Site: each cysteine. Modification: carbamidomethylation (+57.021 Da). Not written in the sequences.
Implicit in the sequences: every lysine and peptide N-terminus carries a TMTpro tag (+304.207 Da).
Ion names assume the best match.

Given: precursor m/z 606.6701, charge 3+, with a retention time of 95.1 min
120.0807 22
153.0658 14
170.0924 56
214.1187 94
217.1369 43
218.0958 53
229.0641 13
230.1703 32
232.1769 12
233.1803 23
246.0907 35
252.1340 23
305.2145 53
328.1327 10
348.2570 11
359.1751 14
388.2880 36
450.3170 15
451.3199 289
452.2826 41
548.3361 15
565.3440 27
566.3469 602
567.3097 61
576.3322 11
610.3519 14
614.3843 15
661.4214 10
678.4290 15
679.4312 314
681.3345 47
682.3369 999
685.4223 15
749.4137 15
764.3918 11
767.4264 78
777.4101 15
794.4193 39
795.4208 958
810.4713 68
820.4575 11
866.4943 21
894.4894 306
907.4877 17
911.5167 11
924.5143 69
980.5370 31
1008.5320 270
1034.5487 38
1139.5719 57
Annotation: 120.0807 [imm. F], 214.1187 [int(VN)], 218.0958 [int(NM-CO)], 246.0907 [int(NM)], 305.2145 [intact tag], 359.1751 [int(NML)], 451.3199 [y1], 452.2826 [b1], 548.3361 [y2-H2O], 566.3469 [y2], 567.3097 [b2], 661.4214 [y3-H2O], 679.4312 [y3], 682.3369 [b3], 767.4264 [a4], 777.4101 [b4-H2O], 795.4208 [b4], 810.4713 [y4], 866.4943 [a5], 894.4894 [b5], 907.4877 [y5-NH3], 924.5143 [y5], 980.5370 [a6], 1008.5320 [b6], 1139.5719 [b7]
Candidates: {"FDDIVNMLDK": "confident, 99%"}
Modified residues: only the fixed ones; Theoretical neutral mass: 1816.9890 Da; Precursor mass error: -0.3 ppm; Matched intensity: 89%; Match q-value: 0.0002; Species: Rattus norvegicus; Observed mass: 1816.988 Da; Order taken from the database: none

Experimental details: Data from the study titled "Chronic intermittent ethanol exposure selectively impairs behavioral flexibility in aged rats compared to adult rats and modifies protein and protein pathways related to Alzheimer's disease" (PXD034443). Biological source: Rattus norvegicus. Conditions of this sample: material: hippocampus; time: aged (70 weeks old at start); tmt mix: ethanol gavage and water gavage rats; fraction: 8. Enzyme: trypsin. The instrument in this experiment was Q Exactive HF.